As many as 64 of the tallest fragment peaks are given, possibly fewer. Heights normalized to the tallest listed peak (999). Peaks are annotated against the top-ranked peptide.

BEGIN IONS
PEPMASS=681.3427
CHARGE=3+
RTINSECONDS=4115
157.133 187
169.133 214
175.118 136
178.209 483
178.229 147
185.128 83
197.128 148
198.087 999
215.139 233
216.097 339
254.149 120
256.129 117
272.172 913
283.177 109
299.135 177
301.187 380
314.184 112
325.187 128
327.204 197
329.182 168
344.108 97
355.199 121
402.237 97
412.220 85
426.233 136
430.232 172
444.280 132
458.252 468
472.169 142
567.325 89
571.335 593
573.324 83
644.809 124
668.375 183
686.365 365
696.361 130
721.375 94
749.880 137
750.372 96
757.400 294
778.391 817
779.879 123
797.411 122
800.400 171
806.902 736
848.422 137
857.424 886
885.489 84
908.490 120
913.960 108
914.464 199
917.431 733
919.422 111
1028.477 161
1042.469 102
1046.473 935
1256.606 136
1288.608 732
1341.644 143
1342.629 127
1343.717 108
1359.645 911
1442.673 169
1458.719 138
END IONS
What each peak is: 198.087 (b3-H2O), 1046.473 (y8), 272.172 (y2), 1359.645 (y10), 857.424 (y14++), 778.391 (y12++), 806.902 (y13++), 917.431 (y7), 1288.608 (y9), 571.335 (y4), 458.252 (y3), 301.187 (a4), 686.365 (y5), 216.097 (b3), 757.400 (y6), 215.139 (int IT), 169.133 (int PV-CO), 914.464 (y15++ iso1), 157.133 (int AI-CO), 430.232 (b5), 329.182 (b4), 197.128 (int PV), 1341.644 (y10-H2O), 1458.719 (y11), 848.422 (y14-H2O++), 175.118 (y1), 325.187 (int GPVA), 1342.629 (y10-NH3), 644.809 (y9++), 355.199 (int TGPV), 254.149 (int GPV), 256.129 (int TGP), 314.184 (int AK[GG]), 913.960 (y15++), 402.237 (a5), 412.220 (b5-H2O), 185.128 (int AI)
Hits:
1) GSAITGPVAK[GG]EC[Carbamidomethyl]ADLWPR [0.99]
PTMs: a diglycine remnant of ubiquitin on K10 and carbamidomethylation on C12
Calculated mass: 2041.0051 Da
Precursor error: +0.6 ppm
Share of listed intensity explained: 77%
Source protein: Large ribosomal subunit protein uL14 (RPL23, P62829)
Organism: Homo sapiens
Neutral mass: 2041.006 Da

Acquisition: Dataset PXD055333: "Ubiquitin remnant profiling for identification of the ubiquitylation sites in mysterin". The sample was sourced from Homo sapiens. Sample conditions: strain: HEK293T; material: cells; genotype: mysterin wild type overexpression; extract: K-ε-GG ubiquitin remnant peptide enrichment. Cleaved with trypsin. The spectra come from Orbitrap Fusion Lumos, and fragmentation was by HCD.